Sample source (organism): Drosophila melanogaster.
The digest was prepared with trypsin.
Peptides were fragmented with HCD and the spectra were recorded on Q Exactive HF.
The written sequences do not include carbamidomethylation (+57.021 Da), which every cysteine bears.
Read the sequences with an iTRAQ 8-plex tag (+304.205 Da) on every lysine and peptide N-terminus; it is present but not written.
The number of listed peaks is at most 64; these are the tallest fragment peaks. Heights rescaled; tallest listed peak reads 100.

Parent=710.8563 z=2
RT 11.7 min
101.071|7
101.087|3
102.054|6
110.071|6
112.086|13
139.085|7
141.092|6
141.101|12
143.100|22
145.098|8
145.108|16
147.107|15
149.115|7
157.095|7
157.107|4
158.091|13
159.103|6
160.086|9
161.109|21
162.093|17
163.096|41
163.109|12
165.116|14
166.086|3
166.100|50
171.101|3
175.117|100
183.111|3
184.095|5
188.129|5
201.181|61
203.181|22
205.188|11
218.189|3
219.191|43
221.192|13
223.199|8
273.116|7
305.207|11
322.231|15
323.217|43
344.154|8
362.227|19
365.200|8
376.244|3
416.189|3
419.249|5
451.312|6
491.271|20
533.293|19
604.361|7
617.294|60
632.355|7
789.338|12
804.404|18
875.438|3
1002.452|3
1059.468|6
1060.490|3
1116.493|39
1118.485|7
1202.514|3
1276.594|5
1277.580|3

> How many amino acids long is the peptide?
13 residues.

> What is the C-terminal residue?
It is arginine (R).

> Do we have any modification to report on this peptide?
None.

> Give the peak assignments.
112.09: imm R-NH3
157.11: y1-H2O
158.09: y1-NH3
175.12: y1
273.12: y2-NH3
305.21: intact tag
344.15: y3-NH3
362.23: b1
419.25: b2
533.29: b3
604.36: a4
617.29: y7
632.36: b4
789.34: y9
804.40: b6
875.44: b7
1002.45: y11
1059.47: y12

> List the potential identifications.
  GGNVGDAGGAADR, probability 0.99